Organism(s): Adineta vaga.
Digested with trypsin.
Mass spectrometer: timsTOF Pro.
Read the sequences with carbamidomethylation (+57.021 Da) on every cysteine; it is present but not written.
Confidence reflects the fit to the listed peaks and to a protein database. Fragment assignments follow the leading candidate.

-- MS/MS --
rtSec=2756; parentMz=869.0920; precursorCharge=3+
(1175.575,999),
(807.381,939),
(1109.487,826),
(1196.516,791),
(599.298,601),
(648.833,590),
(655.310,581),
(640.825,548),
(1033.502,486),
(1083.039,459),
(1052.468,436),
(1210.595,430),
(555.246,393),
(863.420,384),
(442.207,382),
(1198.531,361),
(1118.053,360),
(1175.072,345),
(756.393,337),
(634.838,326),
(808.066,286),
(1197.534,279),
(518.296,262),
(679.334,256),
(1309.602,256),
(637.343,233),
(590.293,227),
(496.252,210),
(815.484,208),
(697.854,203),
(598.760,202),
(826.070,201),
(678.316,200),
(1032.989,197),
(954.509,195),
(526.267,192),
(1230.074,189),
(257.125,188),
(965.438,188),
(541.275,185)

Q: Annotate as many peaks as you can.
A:
y4: 518.296
y5: 678.316
y6: 807.381
y8: 965.438
y9: 1052.468
y10: 1109.487
y10^2: 555.246
y11: 1196.516
y11^2: 598.760
y12: 1309.602
y12^2: 655.310
y19^2: 1032.989
y21^2: 1118.053
y22^2: 1175.072
y23^2: 1210.595
b3: 257.125
b5: 442.207
b6: 541.275
b10: 954.509
b12^2: 599.298
b13^2: 648.833
b24^2: 1230.074
b11-17^2: 526.267
b12-18^2: 590.293
precursor-17^3: 863.420

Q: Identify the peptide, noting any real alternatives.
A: NAANAVGDKINEVISGSSAECNKEK
Confidence in the match: almost certain, 99%

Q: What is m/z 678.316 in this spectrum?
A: m/z 678.316 = y5; the last 5 residues (CNKEK), charge 1+.

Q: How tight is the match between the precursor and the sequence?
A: The mass error is +3.5 ppm, as the calculated m/z is 869.0889.